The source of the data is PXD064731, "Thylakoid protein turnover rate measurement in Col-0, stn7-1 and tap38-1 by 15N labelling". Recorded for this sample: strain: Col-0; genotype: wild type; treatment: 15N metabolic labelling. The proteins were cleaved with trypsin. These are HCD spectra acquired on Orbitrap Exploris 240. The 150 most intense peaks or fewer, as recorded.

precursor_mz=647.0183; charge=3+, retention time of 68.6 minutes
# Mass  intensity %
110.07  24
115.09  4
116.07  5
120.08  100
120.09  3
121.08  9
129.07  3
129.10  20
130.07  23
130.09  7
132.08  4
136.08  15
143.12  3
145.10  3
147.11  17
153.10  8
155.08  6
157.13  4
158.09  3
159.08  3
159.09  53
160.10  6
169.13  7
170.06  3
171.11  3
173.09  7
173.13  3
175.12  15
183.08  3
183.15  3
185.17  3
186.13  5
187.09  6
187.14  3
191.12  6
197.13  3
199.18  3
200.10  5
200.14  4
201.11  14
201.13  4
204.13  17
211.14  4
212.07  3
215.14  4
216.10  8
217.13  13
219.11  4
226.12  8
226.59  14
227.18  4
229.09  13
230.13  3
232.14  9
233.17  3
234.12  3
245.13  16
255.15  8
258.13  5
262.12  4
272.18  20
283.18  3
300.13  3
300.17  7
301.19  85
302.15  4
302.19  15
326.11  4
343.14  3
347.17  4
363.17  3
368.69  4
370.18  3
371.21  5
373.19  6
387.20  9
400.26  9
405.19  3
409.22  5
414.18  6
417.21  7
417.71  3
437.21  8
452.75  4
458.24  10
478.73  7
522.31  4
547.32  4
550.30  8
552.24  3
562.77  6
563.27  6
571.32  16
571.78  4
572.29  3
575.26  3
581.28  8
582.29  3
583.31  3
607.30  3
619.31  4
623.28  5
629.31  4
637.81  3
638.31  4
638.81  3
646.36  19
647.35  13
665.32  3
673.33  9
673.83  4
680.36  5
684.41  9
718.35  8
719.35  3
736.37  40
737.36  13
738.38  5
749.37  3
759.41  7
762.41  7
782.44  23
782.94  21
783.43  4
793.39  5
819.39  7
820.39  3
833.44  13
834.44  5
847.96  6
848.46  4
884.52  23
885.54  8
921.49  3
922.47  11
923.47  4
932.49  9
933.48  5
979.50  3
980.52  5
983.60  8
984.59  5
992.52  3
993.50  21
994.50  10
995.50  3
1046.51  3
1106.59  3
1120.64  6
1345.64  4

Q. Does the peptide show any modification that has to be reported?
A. No reportable modification.

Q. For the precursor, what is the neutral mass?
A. 1938.033 Da, which is the difference m/z − 1.00728 multiplied by 3.

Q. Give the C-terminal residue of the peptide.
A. Arginine (R).

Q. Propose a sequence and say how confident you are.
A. FPMPQFAHVSLILAPDR [high, 99%]

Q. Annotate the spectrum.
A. 175.12: y1+, 387.20: y3+, 458.24: y4+, 571.32: y5+, 684.41: y6+, 884.52: y8+, 983.60: y9+, 1120.64: y10+, 782.44: y14++, 847.96: y15++, 245.13: b2+, 819.39: b7+, 478.73: b8++, 571.78: b10++, 158.09: y1-NH3+, 370.18: y3-NH3+, 562.77: b10-H2O++, 619.31: b11-H2O++, 217.13: a2+, 347.17: internal QFA, 373.19: internal PQF, 680.36: internal PQFAHV, 110.07: H immonium, 120.08: F immonium, 121.08: F immonium iso1, 563.27: b10-H2O++ iso1, 782.94: y14++ iso1, 820.39: b7+ iso1, 848.46: y15++ iso1